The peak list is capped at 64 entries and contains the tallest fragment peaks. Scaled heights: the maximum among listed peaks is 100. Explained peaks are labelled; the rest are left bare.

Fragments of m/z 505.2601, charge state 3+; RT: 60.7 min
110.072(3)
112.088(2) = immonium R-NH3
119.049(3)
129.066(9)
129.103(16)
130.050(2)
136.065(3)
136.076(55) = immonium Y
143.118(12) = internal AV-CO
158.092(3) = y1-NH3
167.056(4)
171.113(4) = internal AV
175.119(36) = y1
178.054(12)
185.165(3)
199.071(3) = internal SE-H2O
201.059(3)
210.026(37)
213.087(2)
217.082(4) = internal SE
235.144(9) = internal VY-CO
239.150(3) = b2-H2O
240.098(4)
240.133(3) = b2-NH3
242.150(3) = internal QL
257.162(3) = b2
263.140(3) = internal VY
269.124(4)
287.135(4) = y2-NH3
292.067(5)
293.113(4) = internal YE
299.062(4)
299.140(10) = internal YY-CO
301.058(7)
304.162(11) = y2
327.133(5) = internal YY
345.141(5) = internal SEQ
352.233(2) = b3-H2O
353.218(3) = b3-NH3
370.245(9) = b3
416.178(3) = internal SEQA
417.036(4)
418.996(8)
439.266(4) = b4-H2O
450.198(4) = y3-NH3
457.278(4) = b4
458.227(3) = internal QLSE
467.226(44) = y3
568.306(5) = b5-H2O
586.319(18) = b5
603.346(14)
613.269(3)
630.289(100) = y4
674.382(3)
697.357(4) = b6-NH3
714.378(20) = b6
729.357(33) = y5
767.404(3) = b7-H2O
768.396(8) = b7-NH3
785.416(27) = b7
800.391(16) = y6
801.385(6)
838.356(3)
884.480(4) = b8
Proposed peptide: KQLSEQAVYYER
Probability correct: 0.99
Could also be: n/a
PTMs: none; Elemental formula: C67H104N18O22; Theoretical neutral mass: 1512.7573 Da; Error: +0.8 ppm; Explained intensity: 76%; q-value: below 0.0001; Protein match: Uncharacterized protein (LtaPh_2005600, A0A640KEI6); Observed mass: 1512.758 Da

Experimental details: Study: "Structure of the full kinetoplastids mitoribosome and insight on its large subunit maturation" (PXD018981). The study covers Leishmania tarentolae and Trypanosoma cruzi cruzi. Protease: trypsin. Recorded on Q Exactive.